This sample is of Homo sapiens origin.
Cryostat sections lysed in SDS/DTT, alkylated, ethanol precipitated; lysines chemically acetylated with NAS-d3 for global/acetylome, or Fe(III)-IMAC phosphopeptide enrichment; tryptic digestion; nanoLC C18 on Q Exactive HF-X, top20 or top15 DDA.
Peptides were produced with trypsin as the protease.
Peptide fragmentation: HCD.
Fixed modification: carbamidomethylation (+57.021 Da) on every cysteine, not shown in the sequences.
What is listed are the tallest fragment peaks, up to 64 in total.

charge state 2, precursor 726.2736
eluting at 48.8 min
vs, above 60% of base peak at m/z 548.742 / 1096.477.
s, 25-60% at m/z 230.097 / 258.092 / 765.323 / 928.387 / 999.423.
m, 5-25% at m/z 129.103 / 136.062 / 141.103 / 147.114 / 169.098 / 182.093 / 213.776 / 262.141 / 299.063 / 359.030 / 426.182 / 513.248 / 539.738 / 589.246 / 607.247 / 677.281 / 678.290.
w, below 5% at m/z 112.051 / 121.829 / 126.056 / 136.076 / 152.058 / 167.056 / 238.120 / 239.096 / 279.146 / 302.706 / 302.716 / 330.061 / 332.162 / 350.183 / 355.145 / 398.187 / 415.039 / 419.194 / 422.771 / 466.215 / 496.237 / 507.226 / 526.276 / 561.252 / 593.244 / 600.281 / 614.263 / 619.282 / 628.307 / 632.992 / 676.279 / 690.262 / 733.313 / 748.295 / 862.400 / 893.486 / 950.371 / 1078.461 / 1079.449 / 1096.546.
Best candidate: GS(ph)MPAYSGNNMDK, probability 99%
Error: +4.7 ppm | Backbone bonds with an ion: 9 of 12 | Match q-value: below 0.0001 | Organism: Homo sapiens | Neutral mass: 1450.533 Da | Residues the ladder does not order: G1-S2, G8-N9, N10-M11
Annotation: 129.103 is y1-H2O, 136.076 is imm. Y, 141.103 is internal PA-CO, 147.114 is y1, 169.098 is internal PA, 258.092 is b3-H3PO4, 262.141 is y2, 332.162 is internal PAY, 355.145 is b4-H3PO4, 419.194 is internal PAYS, 426.182 is b5-H3PO4, 507.226 is y4, 539.738 is y10-H2O++, 548.742 is y10++, 589.246 is b6-H3PO4, 614.263 is y11++, 676.279 is b7-H3PO4, 677.281 is parent-H3PO4++, 678.290 is y6, 748.295 is y7-NH3, 765.323 is y7, 928.387 is y8, 999.423 is y9, 1078.461 is y10-H2O, 1079.449 is y10-NH3, 1096.477 is y10